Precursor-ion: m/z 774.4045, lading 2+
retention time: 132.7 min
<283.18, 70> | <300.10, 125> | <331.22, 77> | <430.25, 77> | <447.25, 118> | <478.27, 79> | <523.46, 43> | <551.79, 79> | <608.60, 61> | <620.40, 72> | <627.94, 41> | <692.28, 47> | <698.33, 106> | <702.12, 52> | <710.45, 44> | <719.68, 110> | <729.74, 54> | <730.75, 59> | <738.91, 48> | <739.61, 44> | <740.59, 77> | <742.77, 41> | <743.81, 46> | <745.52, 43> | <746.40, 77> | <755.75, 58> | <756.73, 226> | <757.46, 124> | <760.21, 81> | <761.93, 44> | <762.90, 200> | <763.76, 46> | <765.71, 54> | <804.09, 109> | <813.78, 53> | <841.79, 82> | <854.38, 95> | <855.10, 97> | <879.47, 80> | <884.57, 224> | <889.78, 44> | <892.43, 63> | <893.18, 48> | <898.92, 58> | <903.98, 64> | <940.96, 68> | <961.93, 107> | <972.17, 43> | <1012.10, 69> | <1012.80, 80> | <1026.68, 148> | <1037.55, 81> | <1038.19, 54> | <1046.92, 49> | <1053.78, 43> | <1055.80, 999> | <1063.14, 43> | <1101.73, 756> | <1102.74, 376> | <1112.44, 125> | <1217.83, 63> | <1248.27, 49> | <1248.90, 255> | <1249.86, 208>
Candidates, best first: {"(cam)-NQFPWVVAAFPSK": "tentative, 45%"}
Ion assignments:
y10 1101.73
y10 M+1 1102.74
y11 1248.90
y11 M+1 1249.86
b2 300.10
b3 447.25
y7 719.68
y4 478.27
b3-NH3 430.25
y3 331.22
y6 620.40
b2-NH3 283.18
b10 1217.83

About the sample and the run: Organism(s): Staphylococcus aureus subsp. aureus str. Newman. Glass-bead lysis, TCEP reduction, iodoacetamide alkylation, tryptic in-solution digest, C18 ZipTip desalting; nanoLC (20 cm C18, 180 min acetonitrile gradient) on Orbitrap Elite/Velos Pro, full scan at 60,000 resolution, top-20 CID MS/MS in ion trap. Sample conditions: strain: Newman; material: cells; medium: chemically defined medium without methionine; treatment: methionine addition after methionine deprivation; dose: 10 mM methionine; time: 60 min after methionine addition; method: Orbitrap Elite, label-free. For digestion, trypsin was used. Fragmentation used: CID. Fragment m/z values are accurate only to about 0.5.